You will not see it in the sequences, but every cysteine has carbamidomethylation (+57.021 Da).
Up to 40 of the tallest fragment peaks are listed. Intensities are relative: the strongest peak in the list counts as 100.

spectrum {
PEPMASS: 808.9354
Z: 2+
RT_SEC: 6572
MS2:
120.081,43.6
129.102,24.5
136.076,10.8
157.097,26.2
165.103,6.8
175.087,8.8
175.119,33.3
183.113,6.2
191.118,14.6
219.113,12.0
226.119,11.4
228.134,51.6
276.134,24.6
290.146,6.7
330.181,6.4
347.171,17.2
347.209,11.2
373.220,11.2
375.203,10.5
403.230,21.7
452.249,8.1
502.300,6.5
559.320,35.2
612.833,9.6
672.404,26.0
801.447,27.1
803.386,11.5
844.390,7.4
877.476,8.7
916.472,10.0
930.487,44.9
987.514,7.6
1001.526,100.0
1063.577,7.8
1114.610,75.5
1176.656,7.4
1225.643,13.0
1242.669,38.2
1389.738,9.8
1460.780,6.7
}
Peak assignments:
m/z 175.12: y1
m/z 290.15: y2
m/z 403.23: y3
m/z 502.30: y4
m/z 559.32: y5
m/z 672.40: y6
m/z 801.45: y7
m/z 930.49: y8
m/z 1001.53: y9
m/z 1114.61: y10
m/z 1242.67: y11
m/z 1389.74: y12
m/z 1460.78: y13
m/z 157.10: b2
m/z 228.13: b3
m/z 375.20: b4
m/z 1225.64: y11-NH3
m/z 612.83: y11-H2O++
m/z 129.10: a2
m/z 347.21: a4
m/z 191.12: internal AF-CO
m/z 219.11: internal AF
m/z 276.13: internal FQ
m/z 347.17: internal AFQ
m/z 120.08: immonium F
Proposed sequence: GVAFQLAEELGVLDR - 99%
Modified residues: none
Molecular formula: C72H117N19O23
Calculated monoisotopic mass: 1615.8570 Da
Precursor error: -0.4 ppm
Matched intensity: 84%
Cleavages seen: 13 of 14
Observed mass: 1615.856 Da
Residues whose order the peaks leave open: G1-V2

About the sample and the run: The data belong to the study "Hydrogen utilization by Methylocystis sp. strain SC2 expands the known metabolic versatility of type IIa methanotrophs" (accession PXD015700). This one is from Methylocystis hydrogenophila. Experimental condition: strain: SC2; material: cells. enzyme=trypsin. Instrument = Q Exactive.